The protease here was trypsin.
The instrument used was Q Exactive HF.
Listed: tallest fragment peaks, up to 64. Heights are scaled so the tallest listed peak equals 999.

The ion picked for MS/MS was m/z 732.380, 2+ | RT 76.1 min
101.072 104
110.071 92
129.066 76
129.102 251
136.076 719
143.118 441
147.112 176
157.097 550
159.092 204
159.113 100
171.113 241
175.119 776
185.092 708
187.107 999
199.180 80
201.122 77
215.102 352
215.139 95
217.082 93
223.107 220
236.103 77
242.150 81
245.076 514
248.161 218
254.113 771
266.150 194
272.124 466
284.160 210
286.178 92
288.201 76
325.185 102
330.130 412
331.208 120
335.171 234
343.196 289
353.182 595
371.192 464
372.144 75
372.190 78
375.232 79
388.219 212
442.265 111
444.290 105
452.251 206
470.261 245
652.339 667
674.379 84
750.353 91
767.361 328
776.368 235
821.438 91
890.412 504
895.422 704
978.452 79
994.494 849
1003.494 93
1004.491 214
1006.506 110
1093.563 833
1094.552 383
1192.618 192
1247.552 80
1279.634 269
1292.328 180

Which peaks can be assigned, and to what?
175.119 y_1 | 652.339 y_6 | 767.361 y_7 | 895.422 y_8 | 994.494 y_9 | 1093.563 y_10 | 185.092 b_2 | 272.124 b_3 | 371.192 b_4 | 470.261 b_5 | 254.113 b_3-18 | 353.182 b_4-18 | 452.251 b_5-18 | 157.097 a_2 | 343.196 a_4 | 442.265 a_5 | 143.118 internal LG-28 | 159.113 internal SV-28 | 171.113 internal LG | 187.107 internal SV | 201.122 internal SL | 266.150 internal PSV-18 | 284.160 internal PSV | 286.178 internal SVV | 101.072 imm(Q) | 136.076 imm(Y)

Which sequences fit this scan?
SPSVVVQDGSLGYR
Conf.: 99%
Likely co-fragmented peptide: DVDEINGC[+57.0215]DIGVR (2+, m/z 731.33): 215.102 b_2 | 330.130 b_3 | 331.208 y_3 | 444.290 y_4 | 776.368 y_7 | 890.412 y_8 | 1003.494 y_9